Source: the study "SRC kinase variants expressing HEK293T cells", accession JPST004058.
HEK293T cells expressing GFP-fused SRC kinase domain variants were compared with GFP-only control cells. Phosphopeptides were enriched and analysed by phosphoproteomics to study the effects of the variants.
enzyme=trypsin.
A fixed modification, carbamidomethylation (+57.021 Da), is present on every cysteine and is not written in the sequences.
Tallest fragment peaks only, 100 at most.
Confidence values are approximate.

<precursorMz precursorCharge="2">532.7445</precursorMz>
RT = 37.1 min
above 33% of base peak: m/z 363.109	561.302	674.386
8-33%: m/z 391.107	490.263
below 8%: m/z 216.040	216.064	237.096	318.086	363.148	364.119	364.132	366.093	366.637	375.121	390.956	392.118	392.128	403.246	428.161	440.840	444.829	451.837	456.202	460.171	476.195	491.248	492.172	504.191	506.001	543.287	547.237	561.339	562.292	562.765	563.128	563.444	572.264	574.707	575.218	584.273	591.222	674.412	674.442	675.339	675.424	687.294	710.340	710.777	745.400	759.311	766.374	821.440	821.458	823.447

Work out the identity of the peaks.
490.263 y4, 561.302 y5, 674.386 y6, 821.458 y7, 391.107 b2, 504.191 b3, 543.287 y5-H2O, 216.040 a1, 363.109 a2, 476.195 a3

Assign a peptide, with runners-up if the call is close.
Y[Phospho]FLASLDR 0.99

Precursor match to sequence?
The expected m/z is 532.7443, making the error +0.5 ppm.

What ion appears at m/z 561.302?
You are looking at y5 at m/z 561.302, which corresponds to the last 5 residues (ASLDR), charge 1+.

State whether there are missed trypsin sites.
It has none.